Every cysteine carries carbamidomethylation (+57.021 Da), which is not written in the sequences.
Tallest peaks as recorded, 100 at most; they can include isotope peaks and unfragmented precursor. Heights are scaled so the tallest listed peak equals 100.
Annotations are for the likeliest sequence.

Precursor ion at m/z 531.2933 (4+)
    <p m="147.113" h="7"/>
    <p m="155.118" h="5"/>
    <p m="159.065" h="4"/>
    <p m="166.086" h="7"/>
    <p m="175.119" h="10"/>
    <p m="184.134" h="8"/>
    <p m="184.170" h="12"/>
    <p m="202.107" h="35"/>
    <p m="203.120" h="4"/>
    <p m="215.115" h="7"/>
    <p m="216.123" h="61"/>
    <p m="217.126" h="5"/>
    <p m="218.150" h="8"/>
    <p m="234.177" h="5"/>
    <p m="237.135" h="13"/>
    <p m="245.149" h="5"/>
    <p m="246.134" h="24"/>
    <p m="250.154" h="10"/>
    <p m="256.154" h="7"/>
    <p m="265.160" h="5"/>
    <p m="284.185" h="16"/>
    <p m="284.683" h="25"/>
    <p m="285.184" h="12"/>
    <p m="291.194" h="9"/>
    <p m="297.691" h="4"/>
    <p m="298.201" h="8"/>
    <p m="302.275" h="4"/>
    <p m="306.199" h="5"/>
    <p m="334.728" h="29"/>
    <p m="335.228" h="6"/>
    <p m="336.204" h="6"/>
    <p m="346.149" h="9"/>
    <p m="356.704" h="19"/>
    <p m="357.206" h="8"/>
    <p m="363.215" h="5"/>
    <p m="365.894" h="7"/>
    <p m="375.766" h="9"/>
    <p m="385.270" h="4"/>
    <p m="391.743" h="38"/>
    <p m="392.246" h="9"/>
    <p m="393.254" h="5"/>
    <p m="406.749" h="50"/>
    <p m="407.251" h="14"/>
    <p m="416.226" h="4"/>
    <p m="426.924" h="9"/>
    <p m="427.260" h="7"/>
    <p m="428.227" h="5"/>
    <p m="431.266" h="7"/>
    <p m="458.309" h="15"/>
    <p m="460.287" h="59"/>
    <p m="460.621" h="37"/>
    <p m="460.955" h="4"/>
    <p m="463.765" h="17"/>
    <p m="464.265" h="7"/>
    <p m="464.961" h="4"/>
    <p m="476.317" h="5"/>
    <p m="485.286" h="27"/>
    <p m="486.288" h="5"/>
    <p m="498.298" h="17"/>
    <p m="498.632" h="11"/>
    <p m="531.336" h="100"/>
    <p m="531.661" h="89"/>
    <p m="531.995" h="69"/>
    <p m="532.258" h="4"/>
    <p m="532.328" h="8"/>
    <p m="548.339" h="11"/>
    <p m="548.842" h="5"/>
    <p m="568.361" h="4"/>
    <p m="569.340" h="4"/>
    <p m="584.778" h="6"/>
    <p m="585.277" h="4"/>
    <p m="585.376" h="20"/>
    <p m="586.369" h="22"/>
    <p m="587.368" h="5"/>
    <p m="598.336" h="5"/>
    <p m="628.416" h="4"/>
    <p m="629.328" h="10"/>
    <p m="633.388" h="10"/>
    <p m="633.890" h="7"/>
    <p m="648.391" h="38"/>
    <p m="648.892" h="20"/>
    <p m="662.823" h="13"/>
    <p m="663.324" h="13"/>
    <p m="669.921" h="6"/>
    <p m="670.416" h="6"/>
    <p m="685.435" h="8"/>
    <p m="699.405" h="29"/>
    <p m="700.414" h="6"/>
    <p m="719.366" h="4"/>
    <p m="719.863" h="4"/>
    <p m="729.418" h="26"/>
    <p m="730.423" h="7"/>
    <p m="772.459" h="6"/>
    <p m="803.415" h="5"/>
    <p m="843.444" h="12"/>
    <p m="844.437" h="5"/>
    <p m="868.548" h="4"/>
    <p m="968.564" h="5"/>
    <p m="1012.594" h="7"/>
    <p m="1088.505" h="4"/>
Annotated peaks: 175.119 y1 +R | 458.309 y4 +AVI | 586.369 y5 +Q | 685.435 y6 +V | 237.135 b2 +VH | 336.204 b3 +V | 584.778 b11^2 | 662.823 b13^2 +VG | 719.366 b14^2 +I | 569.340 y5-NH3 | 585.277 b11^2 13C | 587.368 y5 13C | 663.324 b13^2 13C | 719.863 b14^2 13C
Rank 1: VHVVN[Deamidated]GHHTGEVGIVQAVIR, 80%
Neutral mass: 2121.144 Da

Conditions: The sample was taken from Ectocarpus siliculosus. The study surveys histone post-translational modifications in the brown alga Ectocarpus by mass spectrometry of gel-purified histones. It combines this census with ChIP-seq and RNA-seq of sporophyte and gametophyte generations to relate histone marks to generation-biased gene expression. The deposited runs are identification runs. The sample: strain: Ec32; material: histones from isolated nuclei; extract: acid-extracted histones, SDS-PAGE gel band, protease digest. The digesting enzyme was trypsin. Mass spectrometer: Q Exactive HF-X. Fragmentation method: HCD.